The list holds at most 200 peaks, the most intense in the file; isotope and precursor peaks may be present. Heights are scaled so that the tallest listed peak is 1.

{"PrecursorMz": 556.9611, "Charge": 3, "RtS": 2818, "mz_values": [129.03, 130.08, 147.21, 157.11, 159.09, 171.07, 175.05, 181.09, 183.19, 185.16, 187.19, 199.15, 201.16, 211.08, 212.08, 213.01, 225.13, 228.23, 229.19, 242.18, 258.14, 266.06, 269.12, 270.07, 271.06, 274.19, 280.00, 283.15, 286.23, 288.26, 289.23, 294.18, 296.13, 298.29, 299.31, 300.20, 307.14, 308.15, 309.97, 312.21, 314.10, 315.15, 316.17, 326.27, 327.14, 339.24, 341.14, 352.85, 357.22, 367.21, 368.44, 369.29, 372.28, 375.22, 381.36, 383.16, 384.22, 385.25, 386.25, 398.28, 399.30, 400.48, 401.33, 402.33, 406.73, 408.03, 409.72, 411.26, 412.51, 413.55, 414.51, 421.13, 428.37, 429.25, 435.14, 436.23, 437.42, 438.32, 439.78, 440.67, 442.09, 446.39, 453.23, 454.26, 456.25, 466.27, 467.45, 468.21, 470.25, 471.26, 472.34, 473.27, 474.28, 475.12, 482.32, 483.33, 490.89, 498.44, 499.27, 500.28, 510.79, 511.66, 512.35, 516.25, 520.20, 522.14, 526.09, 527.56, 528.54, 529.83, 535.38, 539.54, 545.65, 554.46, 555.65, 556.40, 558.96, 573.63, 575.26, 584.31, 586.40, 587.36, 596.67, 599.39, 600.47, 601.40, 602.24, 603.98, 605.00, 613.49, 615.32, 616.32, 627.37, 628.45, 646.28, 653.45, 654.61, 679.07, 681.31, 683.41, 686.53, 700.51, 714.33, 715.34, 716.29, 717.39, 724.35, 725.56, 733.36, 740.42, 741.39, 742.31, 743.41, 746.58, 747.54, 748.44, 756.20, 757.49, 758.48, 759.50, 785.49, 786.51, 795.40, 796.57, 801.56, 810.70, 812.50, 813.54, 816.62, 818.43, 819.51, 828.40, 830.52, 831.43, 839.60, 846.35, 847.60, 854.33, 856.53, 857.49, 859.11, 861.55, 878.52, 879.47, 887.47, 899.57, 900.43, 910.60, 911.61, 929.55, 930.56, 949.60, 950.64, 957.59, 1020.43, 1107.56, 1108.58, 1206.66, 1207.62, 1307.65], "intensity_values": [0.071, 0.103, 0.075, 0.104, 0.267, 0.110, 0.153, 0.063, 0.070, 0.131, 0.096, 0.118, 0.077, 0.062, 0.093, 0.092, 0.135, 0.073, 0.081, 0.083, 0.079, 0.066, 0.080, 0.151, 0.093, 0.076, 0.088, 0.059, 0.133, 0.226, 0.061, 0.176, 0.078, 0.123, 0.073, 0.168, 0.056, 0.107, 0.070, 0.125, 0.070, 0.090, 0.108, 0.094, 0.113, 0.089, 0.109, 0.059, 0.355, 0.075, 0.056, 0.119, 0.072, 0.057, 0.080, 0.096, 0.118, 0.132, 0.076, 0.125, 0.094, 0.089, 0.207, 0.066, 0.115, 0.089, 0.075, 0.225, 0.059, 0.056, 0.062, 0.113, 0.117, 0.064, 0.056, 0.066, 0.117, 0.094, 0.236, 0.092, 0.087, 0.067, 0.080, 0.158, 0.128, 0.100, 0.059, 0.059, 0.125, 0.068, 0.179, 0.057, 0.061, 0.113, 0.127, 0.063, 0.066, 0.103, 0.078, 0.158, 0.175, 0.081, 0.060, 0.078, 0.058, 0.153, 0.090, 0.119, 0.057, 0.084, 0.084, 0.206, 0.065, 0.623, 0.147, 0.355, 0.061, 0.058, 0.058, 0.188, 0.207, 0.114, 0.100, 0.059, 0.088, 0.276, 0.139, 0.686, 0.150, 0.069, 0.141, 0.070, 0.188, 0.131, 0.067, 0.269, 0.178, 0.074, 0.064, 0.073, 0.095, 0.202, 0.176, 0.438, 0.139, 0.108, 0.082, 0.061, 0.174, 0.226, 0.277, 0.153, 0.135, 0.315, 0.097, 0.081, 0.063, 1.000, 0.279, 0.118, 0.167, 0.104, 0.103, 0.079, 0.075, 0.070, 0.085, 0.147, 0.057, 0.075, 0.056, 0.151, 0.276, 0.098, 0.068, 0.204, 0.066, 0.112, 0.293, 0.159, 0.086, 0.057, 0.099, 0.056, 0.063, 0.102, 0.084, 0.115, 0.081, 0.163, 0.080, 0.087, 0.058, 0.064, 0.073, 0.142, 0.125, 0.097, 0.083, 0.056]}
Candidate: EWLADPTVGNNAIIR
P(correct): 99%
Chemical formula: C74H117N21O23 | Theoretical neutral mass: 1667.8631 Da | Intensity explained: 17% | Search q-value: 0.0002
Labelled peaks: y2 288.26, y3 401.33, y4 472.34, y5 586.40, y6 700.51, y7 757.49, y8 856.53, y9 957.59, b2 316.17, b4 500.28, b5 615.32, y1-18 157.11, b3-18 411.26, b4-18 482.32, W immonium 159.09, y3 M+1 402.33, y4 M+1 473.27, b5 M+1 616.32, y7 M+1 758.48, y8 M+1 857.49

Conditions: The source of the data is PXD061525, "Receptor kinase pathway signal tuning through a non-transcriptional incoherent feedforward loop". The sample is from Arabidopsis thaliana. Experimental condition: treatment: CLE45 peptide; material: roots; dose: 20 nM; time: 3 h treatment; extract: anti-GFP immunoprecipitate, gel lane 15-250 kDa. Protein cleavage by trypsin. Spectra were acquired on Orbitrap Fusion. The fragment scans are low resolution (about ±0.5 m/z).